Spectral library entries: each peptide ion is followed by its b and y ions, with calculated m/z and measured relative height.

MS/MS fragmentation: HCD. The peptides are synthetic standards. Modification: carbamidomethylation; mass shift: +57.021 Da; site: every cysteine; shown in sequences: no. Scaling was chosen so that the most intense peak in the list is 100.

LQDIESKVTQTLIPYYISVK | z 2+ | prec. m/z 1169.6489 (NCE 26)
m/z 147.113 (I 1) [y1]
m/z 242.150 (I 2) [b2]
m/z 246.181 (I 1) [y2]
m/z 333.213 (I 11) [y3]
m/z 357.177 (I 2) [b3]
m/z 446.297 (I 6) [y4]
m/z 470.261 (I 5) [b4]
m/z 599.304 (I 7) [b5]
m/z 609.361 (I 5) [y5]
m/z 686.336 (I 4) [b6]
m/z 814.430 (I 9) [b7]
m/z 869.477 (I 100) [y7]
m/z 870.501 (I 30) [y15^2]
m/z 913.499 (I 24) [b8]
m/z 935.022 (I 2) [y16^2]
m/z 947.004 (I 2) [b16^2]
m/z 982.561 (I 14) [y8]
m/z 991.564 (I 9) [y17^2]
m/z 1003.546 (I 2) [b17^2]
m/z 1014.547 (I 9) [b9]
m/z 1047.062 (I 2) [b18^2]
m/z 1049.078 (I 7) [y18^2]
m/z 1095.645 (I 7) [y9]
m/z 1142.605 (I 9) [b10]
m/z 1196.693 (I 12) [y10]
m/z 1243.653 (I 5) [b11]
m/z 1324.751 (I 5) [y11]
m/z 1356.737 (I 8) [b12]
m/z 1425.799 (I 17) [y12]
m/z 1469.821 (I 38) [b13]
m/z 1524.867 (I 9) [y13]

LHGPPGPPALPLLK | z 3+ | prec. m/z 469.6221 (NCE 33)
m/z 147.113 (I 6) [y1]
m/z 187.144 (I 1) [y3^2]
m/z 235.670 (I 1) [y4^2]
m/z 251.150 (I 17) [b2]
m/z 251.642 (I 1) [b5^2]
m/z 260.197 (I 9) [y2]
m/z 280.153 (I 4) [b6^2]
m/z 308.172 (I 7) [b3]
m/z 328.679 (I 6) [b7^2]
m/z 373.281 (I 1) [y3]
m/z 376.257 (I 9) [y7^2]
m/z 377.206 (I 3) [b8^2]
m/z 405.224 (I 3) [b4]
m/z 412.724 (I 1) [b9^2]
m/z 424.784 (I 18) [y8^2]
m/z 470.334 (I 49) [y4]
m/z 502.277 (I 1) [b5]
m/z 550.347 (I 1) [y11^2]
m/z 559.299 (I 100) [b6]
m/z 583.418 (I 6) [y5]
m/z 647.388 (I 1) [y13^2]
m/z 654.455 (I 8) [y6]
m/z 656.352 (I 2) [b7]
m/z 751.508 (I 64) [y7]
m/z 753.404 (I 1) [b8]
m/z 824.441 (I 2) [b9]
m/z 848.560 (I 2) [y8]
m/z 905.582 (I 1) [y9]

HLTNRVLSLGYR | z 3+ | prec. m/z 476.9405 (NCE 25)
m/z 175.119 (I 4) [y1]
m/z 251.150 (I 25) [b2]
m/z 311.675 (I 2) [b5^2]
m/z 361.209 (I 4) [b6^2]
m/z 395.204 (I 4) [y3]
m/z 417.751 (I 7) [b7^2]
m/z 461.267 (I 2) [b8^2]
m/z 539.312 (I 4) [y9^2]
m/z 546.320 (I 4) [b10^2]
m/z 589.836 (I 100) [y10^2]
m/z 595.320 (I 7) [y5]
m/z 646.378 (I 73) [y11^2]
m/z 708.404 (I 3) [y6]
m/z 807.472 (I 2) [y7]

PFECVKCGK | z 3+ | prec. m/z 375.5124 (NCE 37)
m/z 147.113 (I 18) [y1]
m/z 204.134 (I 24) [y2]
m/z 245.128 (I 22) [b2]
m/z 296.168 (I 1) [y5^2]
m/z 364.165 (I 100) [y3]
m/z 374.171 (I 14) [b3]
m/z 376.183 (I 10) [y6^2]
m/z 440.704 (I 1) [y7^2]
m/z 492.260 (I 47) [y4]
m/z 514.239 (I 1) [y8^2]
m/z 534.202 (I 5) [b4]
m/z 591.328 (I 18) [y5]
m/z 751.359 (I 16) [y6]
m/z 880.402 (I 6) [y7]

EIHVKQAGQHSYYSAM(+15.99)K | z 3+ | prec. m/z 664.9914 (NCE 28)
m/z 147.113 (I 21) [y1]
m/z 243.134 (I 6) [b2]
m/z 294.148 (I 20) [y2]
m/z 365.185 (I 7) [y3]
m/z 380.193 (I 82) [b3]
m/z 452.217 (I 10) [y4]
m/z 479.261 (I 31) [b4]
m/z 496.270 (I 4) [b9^2]
m/z 501.721 (I 54) [y8^2]
m/z 564.799 (I 27) [b10^2]
m/z 565.750 (I 4) [y9^2]
m/z 607.356 (I 5) [b5]
m/z 608.315 (I 20) [b11^2]
m/z 615.281 (I 20) [y5]
m/z 629.780 (I 12) [y11^2]
m/z 689.847 (I 15) [b12^2]
m/z 693.809 (I 13) [y12^2]
m/z 735.415 (I 4) [b6]
m/z 757.856 (I 100) [y13^2]
m/z 771.378 (I 18) [b13^2]
m/z 778.344 (I 30) [y6]
m/z 807.391 (I 71) [y14^2]
m/z 814.894 (I 13) [b14^2]
m/z 850.413 (I 33) [b15^2]
m/z 863.473 (I 5) [b8]
m/z 865.376 (I 45) [y7]
m/z 875.920 (I 40) [y15^2]
m/z 923.931 (I 17) [b16^2]
m/z 991.532 (I 16) [b9]
m/z 1002.435 (I 18) [y8]
m/z 1258.552 (I 5) [y11]

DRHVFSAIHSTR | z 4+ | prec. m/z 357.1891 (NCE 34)
m/z 137.070 (I 1) [b3^3]
m/z 175.119 (I 37) [y1]
m/z 205.101 (I 27) [b3^2]
m/z 250.632 (I 60) [y4^2]
m/z 254.635 (I 7) [b4^2]
m/z 272.135 (I 57) [b2]
m/z 276.167 (I 15) [y2]
m/z 306.831 (I 1) [y8^3]
m/z 307.174 (I 15) [y5^2]
m/z 328.169 (I 13) [b5^2]
m/z 342.693 (I 10) [y6^2]
m/z 355.186 (I 1) [b9^3]
m/z 363.199 (I 100) [y3]
m/z 371.685 (I 21) [b6^2]
m/z 384.197 (I 2) [b10^3]
m/z 385.540 (I 1) [y10^3]
m/z 386.209 (I 25) [y7^2]
m/z 407.204 (I 7) [b7^2]
m/z 409.194 (I 75) [b3]
m/z 459.743 (I 7) [y8^2]
m/z 500.258 (I 50) [y4]
m/z 508.263 (I 18) [b4]
m/z 509.277 (I 5) [y9^2]
m/z 613.342 (I 11) [y5]
m/z 655.331 (I 2) [b5]
m/z 684.379 (I 8) [y6]
m/z 742.363 (I 3) [b6]
m/z 771.411 (I 10) [y7]
m/z 813.400 (I 11) [b7]
m/z 918.479 (I 1) [y8]

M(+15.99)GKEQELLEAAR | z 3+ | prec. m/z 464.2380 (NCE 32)
m/z 167.083 (I 1) [b3^2]
m/z 175.119 (I 20) [y1]
m/z 205.064 (I 1) [b2]
m/z 246.156 (I 8) [y2]
m/z 280.164 (I 5) [y5^2]
m/z 295.634 (I 2) [b5^2]
m/z 317.193 (I 43) [y3]
m/z 333.159 (I 3) [b3]
m/z 360.155 (I 9) [b6^2]
m/z 416.697 (I 3) [b7^2]
m/z 446.236 (I 100) [y4]
m/z 462.202 (I 4) [b4]
m/z 559.320 (I 98) [y5]
m/z 590.260 (I 8) [b5]
m/z 593.825 (I 1) [y10^2]
m/z 622.336 (I 4) [y11^2]
m/z 672.404 (I 20) [y6]
m/z 719.303 (I 32) [b6]
m/z 801.446 (I 4) [y7]
m/z 832.387 (I 12) [b7]
m/z 929.505 (I 1) [y8]
m/z 945.471 (I 1) [b8]
m/z 1058.548 (I 1) [y9]

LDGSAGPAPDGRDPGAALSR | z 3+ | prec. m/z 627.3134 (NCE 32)
m/z 175.119 (I 5) [y1]
m/z 229.118 (I 17) [b2]
m/z 262.151 (I 1) [y2]
m/z 286.140 (I 7) [b3]
m/z 336.195 (I 1) [y7^2]
m/z 373.172 (I 2) [b4]
m/z 375.235 (I 1) [y3]
m/z 444.209 (I 1) [b5]
m/z 446.272 (I 1) [y4]
m/z 471.759 (I 1) [y9^2]
m/z 500.270 (I 40) [y10^2]
m/z 501.230 (I 1) [b6]
m/z 517.309 (I 1) [y5]
m/z 557.784 (I 2) [y11^2]
m/z 574.331 (I 1) [y6]
m/z 606.310 (I 37) [y12^2]
m/z 641.829 (I 7) [y13^2]
m/z 669.320 (I 1) [b8]
m/z 671.383 (I 57) [y7]
m/z 690.355 (I 73) [y14^2]
m/z 718.866 (I 100) [y15^2]
m/z 754.384 (I 44) [y16^2]
m/z 786.410 (I 2) [y8]
m/z 797.900 (I 13) [y17^2]
m/z 826.411 (I 50) [y18^2]
m/z 883.924 (I 30) [y19^2]
m/z 999.533 (I 1) [y10]
m/z 1209.549 (I 1) [b13]

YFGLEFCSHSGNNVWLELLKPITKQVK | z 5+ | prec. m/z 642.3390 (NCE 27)
m/z 147.113 (I 4) [y1]
m/z 246.181 (I 2) [y2]
m/z 311.139 (I 32) [b2]
m/z 368.160 (I 14) [b3]
m/z 374.240 (I 3) [y3]
m/z 389.932 (I 1) [y10^3]
m/z 407.263 (I 6) [y7^2]
m/z 470.641 (I 8) [y12^3]
m/z 471.311 (I 8) [y8^2]
m/z 481.245 (I 4) [b4]
m/z 527.853 (I 6) [y9^2]
m/z 532.668 (I 13) [y13^3]
m/z 584.395 (I 15) [y10^2]
m/z 603.382 (I 3) [y5]
m/z 610.287 (I 4) [b5]
m/z 648.916 (I 54) [y11^2]
m/z 700.290 (I 10) [b12^2]
m/z 705.458 (I 81) [y12^2]
m/z 757.312 (I 46) [b13^2]
m/z 764.434 (I 6) [y20^3]
m/z 798.498 (I 100) [y13^2]
m/z 806.846 (I 20) [b14^2]
m/z 813.519 (I 23) [y7]
m/z 817.777 (I 11) [y21^3]
m/z 848.032 (I 4) [y14^2]
m/z 866.800 (I 23) [y22^3]
m/z 909.814 (I 36) [y23^3]
m/z 941.614 (I 4) [y8]
m/z 966.516 (I 3) [y25^3]